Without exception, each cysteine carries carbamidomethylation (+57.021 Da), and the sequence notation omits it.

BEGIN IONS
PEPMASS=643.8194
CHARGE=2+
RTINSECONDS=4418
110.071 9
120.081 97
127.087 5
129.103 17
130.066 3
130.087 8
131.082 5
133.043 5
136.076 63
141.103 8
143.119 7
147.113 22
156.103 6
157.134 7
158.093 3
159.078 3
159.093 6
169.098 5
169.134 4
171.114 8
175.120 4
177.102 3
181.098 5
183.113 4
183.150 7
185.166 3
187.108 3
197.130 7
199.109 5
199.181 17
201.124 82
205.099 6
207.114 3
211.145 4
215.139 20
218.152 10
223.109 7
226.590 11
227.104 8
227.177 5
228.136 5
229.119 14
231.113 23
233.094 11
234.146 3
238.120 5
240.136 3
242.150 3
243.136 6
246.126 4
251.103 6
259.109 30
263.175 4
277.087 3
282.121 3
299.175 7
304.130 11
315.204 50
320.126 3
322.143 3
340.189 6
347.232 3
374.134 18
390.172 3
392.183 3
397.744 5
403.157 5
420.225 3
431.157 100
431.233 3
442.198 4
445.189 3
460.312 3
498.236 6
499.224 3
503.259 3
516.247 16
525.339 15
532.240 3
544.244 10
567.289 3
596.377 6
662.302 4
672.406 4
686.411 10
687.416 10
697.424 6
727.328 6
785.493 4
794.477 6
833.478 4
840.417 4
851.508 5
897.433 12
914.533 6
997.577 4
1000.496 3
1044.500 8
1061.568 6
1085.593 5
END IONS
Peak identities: imm F 120.081, y1 147.113, a2 215.139, y1-H2O 129.103, y7 897.433, y8 1044.500, y1-NH3 130.087, y5 727.328, imm W 159.093, b2 243.136, imm C(cam) 133.043, y6 840.417, y3 420.225, y4 567.289
First choice: ELFGLCFSWK
Est. probability: 99%
Modified residues: only the fixed ones
Molecular formula: C62H87N13O15S
Monoisotopic mass: 1285.6165 Da
Cleavages seen: 7 of 9
Precursor neutral mass: 1285.624 Da

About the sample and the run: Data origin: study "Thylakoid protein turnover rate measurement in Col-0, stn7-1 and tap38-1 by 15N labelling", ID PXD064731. In terms of species, the sample is from Arabidopsis thaliana. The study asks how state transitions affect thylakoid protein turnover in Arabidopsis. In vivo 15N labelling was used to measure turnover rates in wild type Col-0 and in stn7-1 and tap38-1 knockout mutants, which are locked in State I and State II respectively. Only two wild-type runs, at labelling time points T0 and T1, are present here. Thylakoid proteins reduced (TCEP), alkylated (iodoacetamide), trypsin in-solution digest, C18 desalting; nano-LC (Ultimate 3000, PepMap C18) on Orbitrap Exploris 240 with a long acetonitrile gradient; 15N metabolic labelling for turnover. Sample conditions: strain: Col-0; genotype: wild type; treatment: 15N metabolic labelling. The proteins underwent trypsin digestion. Recorded with HCD fragmentation (instrument: Orbitrap Exploris 240).